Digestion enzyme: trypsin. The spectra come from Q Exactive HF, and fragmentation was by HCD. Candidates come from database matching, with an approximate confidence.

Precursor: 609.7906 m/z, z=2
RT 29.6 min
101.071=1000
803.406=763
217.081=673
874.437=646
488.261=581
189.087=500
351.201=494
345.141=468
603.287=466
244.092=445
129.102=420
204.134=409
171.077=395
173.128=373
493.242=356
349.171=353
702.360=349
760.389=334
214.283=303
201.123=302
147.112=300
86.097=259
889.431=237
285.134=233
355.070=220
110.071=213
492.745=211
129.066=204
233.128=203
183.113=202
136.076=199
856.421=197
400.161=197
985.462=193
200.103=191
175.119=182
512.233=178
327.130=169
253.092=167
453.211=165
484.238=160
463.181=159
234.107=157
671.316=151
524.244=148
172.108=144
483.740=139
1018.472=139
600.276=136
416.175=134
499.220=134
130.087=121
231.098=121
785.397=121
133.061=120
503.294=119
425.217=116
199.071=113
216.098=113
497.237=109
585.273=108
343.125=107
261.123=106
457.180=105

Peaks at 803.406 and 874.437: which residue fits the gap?
For a gap of 71.031, the match is alanine (A), with residue mass 71.037.

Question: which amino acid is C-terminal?
Lysine, symbol K.

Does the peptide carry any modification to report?
No, nothing to report.

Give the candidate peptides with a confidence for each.
TDQATVDHFGK - firm, 99%

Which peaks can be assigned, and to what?
Imm-Q: 101.071
Imm-H: 110.071
y1-H2O: 129.102
y1-NH3: 130.087
y1: 147.112
int(QA-CO): 172.108
int(TV-CO): 173.128
int(TV-H2O): 183.113
a2: 189.087
b2-H2O: 199.071
int(QA): 200.103
int(TV): 201.123
y2: 204.134
int(DQ-CO): 216.098
b2: 217.081
int(DQ): 244.092
int(DH): 253.092
int(HF): 285.134
b3-H2O: 327.130
b3: 345.141
y3: 351.201
int(DHF): 400.161
b4: 416.175
int(TVDH): 453.211
int(DHFG): 457.180
y4: 488.261
y9-H2O 2+: 492.745
y9-NH3 2+: 493.242
b5-H2O: 499.220
y5-H2O: 585.273
y5: 603.287
y6: 702.360
y7-H2O: 785.397
y7: 803.406
y8-H2O: 856.421
y8: 874.437
y9-NH3: 985.462

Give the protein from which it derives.
1-acyl-sn-glycerol-3-phosphate acyltransferase gamma (Agpat3, Q9D517, Mus musculus), residues 77 to 87.

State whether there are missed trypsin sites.
Count: 0.

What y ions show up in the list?
y1, y2, y3, y4, y5, y6, y7 and y8.

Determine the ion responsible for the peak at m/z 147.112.
The signal at m/z 147.112 is annotated y1: the last residue (K), charge 1+.